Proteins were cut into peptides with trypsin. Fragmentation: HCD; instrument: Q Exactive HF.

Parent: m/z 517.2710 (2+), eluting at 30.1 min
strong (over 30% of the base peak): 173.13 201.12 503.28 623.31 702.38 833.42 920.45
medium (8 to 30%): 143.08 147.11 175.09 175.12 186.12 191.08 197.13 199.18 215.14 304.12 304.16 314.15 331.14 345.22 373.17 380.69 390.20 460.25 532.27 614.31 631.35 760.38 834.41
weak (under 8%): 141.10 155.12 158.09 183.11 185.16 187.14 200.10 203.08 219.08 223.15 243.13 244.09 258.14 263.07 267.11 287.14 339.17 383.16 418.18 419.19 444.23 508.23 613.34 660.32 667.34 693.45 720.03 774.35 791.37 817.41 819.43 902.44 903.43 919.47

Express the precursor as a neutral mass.
First m/z − 1.00728, then × 2: 1032.527 Da.

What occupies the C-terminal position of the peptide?
Lysine (K)

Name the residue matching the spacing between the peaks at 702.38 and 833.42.
A gap of 131.04 fits methionine (M), residue mass 131.04.

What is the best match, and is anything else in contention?
1) ISMAQLNEK | 99%

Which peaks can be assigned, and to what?
y1 = 147.11; a2 = 173.13; internal MA-CO = 175.09; b2-H2O = 183.11; internal SM-CO = 191.08; internal AQ = 200.10; b2 = 201.12; internal MA = 203.08; internal SM = 219.08; internal NE = 244.09; y2-H2O = 258.14; b3-H2O = 314.15; internal MAQ = 331.14; y3-NH3 = 373.17; y3 = 390.20; internal SMAQ = 418.18; internal MAQL = 444.23; y4 = 503.28; y5-H2O = 613.34; y5-NH3 = 614.31; y5 = 631.35; y6 = 702.38; y7 = 833.42; y8-H2O = 902.44; y8-NH3 = 903.43; y8 = 920.45

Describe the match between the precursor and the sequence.
Calculation gives m/z 517.2710, hence an error of +0.1 ppm.

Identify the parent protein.
ATP-dependent RNA helicase A (DHX9, Q28141), residues 619 to 627.